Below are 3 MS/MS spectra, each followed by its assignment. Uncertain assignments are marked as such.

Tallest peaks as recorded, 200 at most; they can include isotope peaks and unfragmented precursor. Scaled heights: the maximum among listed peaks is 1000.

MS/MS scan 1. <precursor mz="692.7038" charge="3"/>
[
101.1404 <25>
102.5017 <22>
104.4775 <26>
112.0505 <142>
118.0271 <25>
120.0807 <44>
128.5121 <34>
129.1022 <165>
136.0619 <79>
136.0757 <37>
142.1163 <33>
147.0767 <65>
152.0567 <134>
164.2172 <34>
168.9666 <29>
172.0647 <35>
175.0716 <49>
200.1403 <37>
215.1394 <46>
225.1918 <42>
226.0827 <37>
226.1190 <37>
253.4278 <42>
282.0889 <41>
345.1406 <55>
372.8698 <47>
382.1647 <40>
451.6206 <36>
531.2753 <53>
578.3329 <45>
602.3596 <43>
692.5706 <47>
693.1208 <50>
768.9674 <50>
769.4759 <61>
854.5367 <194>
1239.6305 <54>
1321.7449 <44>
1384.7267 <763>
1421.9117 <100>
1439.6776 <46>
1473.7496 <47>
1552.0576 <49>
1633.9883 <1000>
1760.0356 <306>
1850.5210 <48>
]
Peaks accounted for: 854.5367 y8, 1421.9117 y14, 768.9674 y15 2+, 1633.9883 y16, 175.0716 b2, 129.1022 y1-H2O, 345.1406 b4-H3PO4, 147.0767 a2, 769.4759 y15 2+ M+1
Best hit: SSST(ph)PDLVGAVKPSPLISLK (toss-up, 45%); SSS(ph)TPDLVGAVKPSPLISLK (long shot, 35%); S(ph)SSTPDLVGAVKPSPLISLK (long shot, 5%); something else (long shot, 15%)
The doubt is over which residue is modified.
Species: Exaiptasia diaphana

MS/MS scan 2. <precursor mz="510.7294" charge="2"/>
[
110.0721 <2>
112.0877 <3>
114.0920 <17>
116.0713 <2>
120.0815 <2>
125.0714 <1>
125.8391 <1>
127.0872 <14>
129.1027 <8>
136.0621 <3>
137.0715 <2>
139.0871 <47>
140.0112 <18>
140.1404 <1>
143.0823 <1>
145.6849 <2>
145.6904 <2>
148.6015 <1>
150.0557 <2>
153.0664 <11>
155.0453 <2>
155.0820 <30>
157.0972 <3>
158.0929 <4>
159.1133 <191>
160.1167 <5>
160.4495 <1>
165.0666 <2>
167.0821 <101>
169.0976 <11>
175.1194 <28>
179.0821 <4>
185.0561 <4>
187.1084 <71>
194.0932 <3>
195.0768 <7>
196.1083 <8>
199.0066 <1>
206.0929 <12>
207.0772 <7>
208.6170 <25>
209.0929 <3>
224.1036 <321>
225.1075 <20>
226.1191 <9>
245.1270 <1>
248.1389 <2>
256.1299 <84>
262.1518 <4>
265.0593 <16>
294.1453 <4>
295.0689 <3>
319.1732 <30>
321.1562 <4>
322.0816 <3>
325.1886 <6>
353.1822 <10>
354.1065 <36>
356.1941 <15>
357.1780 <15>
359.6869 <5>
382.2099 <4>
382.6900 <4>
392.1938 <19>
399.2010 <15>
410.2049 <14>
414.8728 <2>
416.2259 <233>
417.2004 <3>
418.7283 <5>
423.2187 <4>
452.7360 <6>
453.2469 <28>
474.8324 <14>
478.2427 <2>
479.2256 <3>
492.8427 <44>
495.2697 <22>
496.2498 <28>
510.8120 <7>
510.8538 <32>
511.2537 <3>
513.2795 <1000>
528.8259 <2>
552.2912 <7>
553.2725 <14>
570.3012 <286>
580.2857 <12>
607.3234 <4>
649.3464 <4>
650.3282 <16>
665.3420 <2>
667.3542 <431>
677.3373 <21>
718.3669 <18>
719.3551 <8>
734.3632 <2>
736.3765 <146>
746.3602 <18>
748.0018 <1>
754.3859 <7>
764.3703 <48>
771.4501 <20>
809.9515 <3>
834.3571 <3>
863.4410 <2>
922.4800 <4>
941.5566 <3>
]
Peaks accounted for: 175.1194 y1, 262.1518 y2, 319.1732 y3, 416.2259 y4, 513.2795 y5, 570.3012 y6, 667.3542 y7, 834.3571 y8, 187.1084 b2, 354.1065 b3, 158.0929 y1-NH3, 245.1270 y2-NH3, 399.2010 y4-NH3, 495.2697 y5-H2O, 496.2498 y5-NH3, 248.1389 y5-H2O 2+, 552.2912 y6-H2O, 553.2725 y6-NH3, 649.3464 y7-H2O, 650.3282 y7-NH3, 736.3765 y8-H3PO4, 169.0976 b2-H2O, 256.1299 b3-H3PO4, 353.1822 b4-H3PO4, 410.2049 b5-H3PO4, 159.1133 a2, 127.0872 internal-PG-CO, 155.0820 internal-PG, 265.0593 internal-S(ph)P, 322.0816 internal-S(ph)PG, 112.0877 immonium R-NH3, 160.1167 a2 M+1
Best hit: SVS(ph)PGPPGSR (near certain, 99%)
Modified residues: phosphorylation on S3
Calculated mass: 1019.4437 Da
Mass error: +0.5 ppm
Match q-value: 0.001

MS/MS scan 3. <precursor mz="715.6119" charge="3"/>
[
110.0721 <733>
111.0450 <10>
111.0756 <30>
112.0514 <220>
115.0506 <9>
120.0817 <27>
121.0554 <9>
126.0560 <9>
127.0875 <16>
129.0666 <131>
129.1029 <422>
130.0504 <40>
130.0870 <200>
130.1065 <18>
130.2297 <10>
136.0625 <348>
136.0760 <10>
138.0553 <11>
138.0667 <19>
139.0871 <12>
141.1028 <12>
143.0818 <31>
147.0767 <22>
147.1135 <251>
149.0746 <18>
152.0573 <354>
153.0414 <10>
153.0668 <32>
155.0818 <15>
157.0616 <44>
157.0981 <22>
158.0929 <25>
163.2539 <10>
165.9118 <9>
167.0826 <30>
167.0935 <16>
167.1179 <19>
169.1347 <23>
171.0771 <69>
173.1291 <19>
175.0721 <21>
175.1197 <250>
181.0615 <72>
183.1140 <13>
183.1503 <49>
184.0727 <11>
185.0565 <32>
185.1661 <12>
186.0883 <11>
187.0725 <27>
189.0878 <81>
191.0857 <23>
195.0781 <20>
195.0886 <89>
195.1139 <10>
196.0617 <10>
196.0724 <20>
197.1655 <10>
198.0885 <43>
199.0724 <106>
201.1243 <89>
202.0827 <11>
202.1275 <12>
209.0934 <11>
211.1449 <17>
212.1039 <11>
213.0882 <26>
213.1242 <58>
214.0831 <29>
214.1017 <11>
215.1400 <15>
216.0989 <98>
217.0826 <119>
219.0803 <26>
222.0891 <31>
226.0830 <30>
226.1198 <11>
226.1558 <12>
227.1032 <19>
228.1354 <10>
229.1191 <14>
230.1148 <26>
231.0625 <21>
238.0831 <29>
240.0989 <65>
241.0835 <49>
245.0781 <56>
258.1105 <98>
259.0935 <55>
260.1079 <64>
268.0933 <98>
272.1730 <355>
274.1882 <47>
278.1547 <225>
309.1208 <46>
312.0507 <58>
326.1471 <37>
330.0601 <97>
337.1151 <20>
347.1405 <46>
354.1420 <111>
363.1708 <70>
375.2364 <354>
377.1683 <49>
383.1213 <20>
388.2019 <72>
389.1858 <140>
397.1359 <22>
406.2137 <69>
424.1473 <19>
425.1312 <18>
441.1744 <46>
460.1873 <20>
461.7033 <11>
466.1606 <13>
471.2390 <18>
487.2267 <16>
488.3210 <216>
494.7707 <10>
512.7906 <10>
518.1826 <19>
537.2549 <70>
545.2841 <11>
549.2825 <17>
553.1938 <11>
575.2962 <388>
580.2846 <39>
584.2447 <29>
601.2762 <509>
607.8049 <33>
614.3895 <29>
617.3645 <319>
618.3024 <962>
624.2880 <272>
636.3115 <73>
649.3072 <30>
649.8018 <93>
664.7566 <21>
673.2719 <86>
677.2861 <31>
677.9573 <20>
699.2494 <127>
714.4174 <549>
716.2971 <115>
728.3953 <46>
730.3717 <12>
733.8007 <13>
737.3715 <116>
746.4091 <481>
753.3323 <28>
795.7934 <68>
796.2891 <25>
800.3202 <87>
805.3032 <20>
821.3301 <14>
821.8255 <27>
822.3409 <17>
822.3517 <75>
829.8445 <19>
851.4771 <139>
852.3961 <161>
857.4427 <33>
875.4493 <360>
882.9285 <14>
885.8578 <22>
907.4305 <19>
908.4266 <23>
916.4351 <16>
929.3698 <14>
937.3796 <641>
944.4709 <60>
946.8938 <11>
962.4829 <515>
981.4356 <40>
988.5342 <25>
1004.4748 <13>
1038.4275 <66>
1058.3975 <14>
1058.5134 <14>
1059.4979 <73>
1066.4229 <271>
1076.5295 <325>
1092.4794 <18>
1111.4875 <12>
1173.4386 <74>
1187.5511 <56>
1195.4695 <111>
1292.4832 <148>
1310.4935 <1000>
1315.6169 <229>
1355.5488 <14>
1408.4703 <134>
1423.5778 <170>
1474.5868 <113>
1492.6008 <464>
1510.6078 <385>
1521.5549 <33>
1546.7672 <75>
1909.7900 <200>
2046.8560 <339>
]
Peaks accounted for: 147.1135 y1, 278.1547 y2, 406.2137 y3, 537.2549 y4, 737.3715 y6, 852.3961 y7, 981.4356 y8, 195.0886 b2, 624.2880 b6, 753.3323 b7, 377.1683 b7 2+, 518.1826 b9 2+, 1408.4703 b12, 1521.5549 b13, 129.1029 y1-H2O, 130.0870 y1-NH3, 388.2019 y3-H2O, 389.1858 y3-NH3, 1092.4794 y9-H2O, 1909.7900 y17-H3PO4, 822.3517 b8-H3PO4, 937.3796 b9-H3PO4, 1066.4229 b10-H3PO4, 1195.4695 b11-H3PO4, 1310.4935 b12-H3PO4, 1423.5778 b13-H3PO4, 1510.6078 b14-H3PO4, 795.7934 b14-H2O 2+, 821.3301 b15-H3PO4 2+, 167.0935 a2, 347.1405 internal-SMQ, 110.0721 immonium H, 111.0756 immonium H M+1, 130.1065 y1-H2O M+1, 796.2891 b14-H2O 2+ M+1, 821.8255 b15-H3PO4 2+ M+1
Best hit: HGSRGEES(ph)DEEDLSMQMK (very likely, 95%); HGS(ph)RGEESDEEDLSMQMK (long shot, 5%)
The doubt is over which residue is modified.
Modified residues: phosphorylation on S8
Calculated mass: 2143.8188 Da
Mass error: -2.3 ppm
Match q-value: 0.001
Species: Exaiptasia diaphana

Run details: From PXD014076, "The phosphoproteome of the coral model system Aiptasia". Origin (species): Exaiptasia diaphana. Proteolytic enzyme: trypsin. Peaks come from MaxQuant's processed lists, in which most multiply charged fragments are given as 1+.